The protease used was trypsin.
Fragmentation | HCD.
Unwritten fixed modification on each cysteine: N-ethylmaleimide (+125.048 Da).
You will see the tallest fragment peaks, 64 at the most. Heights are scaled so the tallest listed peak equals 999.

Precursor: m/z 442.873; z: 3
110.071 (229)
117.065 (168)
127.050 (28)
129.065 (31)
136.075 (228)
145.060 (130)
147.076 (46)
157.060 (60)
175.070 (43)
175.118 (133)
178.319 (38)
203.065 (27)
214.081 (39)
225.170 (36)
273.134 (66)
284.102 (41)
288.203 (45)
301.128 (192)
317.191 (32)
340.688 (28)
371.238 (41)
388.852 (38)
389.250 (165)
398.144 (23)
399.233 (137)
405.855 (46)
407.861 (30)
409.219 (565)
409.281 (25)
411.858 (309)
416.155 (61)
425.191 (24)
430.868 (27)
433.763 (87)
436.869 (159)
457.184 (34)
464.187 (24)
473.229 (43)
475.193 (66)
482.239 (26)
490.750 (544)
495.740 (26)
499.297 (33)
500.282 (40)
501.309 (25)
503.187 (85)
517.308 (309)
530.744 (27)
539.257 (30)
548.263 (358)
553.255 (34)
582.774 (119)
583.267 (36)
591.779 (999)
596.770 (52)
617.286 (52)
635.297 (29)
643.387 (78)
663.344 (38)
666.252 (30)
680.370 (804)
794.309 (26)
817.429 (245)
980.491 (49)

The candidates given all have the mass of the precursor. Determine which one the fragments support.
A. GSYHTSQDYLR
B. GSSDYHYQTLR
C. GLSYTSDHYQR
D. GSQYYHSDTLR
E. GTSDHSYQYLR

Answer: B

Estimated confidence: 99%
Peak annotations: 591.779 = y9++, 680.370 = y5, 409.219 = y6++, 490.750 = y7++, 548.263 = y8++, 517.308 = y4, 817.429 = y6, 110.071 = immonium H, 136.075 = immonium Y, 301.128 = internal YH, 117.065 = a2, 389.250 = y3, 436.869 = prec-H2O+++, 175.118 = y1, 145.060 = b2, 582.774 = y9-H2O++, 503.187 = internal SDYH, 273.134 = internal YH-CO, 416.155 = internal DYH, 157.060 = internal SS-H2O, 980.491 = y7, 147.076 = internal SS-CO, 288.203 = y2, 175.070 = internal SS, 371.238 = y3-H2O, 500.282 = y4-NH3, 214.081 = b3-H2O, 663.344 = y5-NH3, 583.267 = y9-NH3++, 499.297 = y4-H2O, 539.257 = y8-H2O++, 635.297 = y10++, 127.050 = b2-H2O, 340.688 = y5++, 203.065 = internal SD, 482.239 = y7-NH3++